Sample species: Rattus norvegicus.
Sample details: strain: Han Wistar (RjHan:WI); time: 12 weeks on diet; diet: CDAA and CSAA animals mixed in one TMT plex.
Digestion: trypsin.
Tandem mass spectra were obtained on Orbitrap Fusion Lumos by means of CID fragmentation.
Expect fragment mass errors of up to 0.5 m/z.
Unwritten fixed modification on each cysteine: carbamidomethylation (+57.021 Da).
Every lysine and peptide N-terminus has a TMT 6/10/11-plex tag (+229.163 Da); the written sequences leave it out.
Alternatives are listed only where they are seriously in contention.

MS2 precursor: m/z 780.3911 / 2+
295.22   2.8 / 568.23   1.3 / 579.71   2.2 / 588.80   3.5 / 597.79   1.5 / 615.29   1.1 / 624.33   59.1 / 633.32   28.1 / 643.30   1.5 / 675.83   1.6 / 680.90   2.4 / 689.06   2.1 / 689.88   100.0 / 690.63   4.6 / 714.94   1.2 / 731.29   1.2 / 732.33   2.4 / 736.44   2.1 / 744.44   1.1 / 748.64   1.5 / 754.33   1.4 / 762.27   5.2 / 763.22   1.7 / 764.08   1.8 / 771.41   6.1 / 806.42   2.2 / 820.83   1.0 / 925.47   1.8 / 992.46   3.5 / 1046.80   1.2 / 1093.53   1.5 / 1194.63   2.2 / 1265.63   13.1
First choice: EGQVYGETTAIY
Posterior probability: 90%
Elemental formula: C67[13C]4H107N14[15N]O24
Explained intensity: 23%
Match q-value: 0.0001
Measured neutral mass: 1558.768 Da
Order taken from the database: E1-Y5, G6-E7, I11-Y12
Interpreted peaks: 633.32 -> b(10)++, 1265.63 -> b(10), 771.41 -> precursor-H2O++, 992.46 -> b(7), 295.22 -> y(2), 806.42 -> b(5), 1194.63 -> b(9), 736.44 -> y(7)-H2O, 1093.53 -> b(8)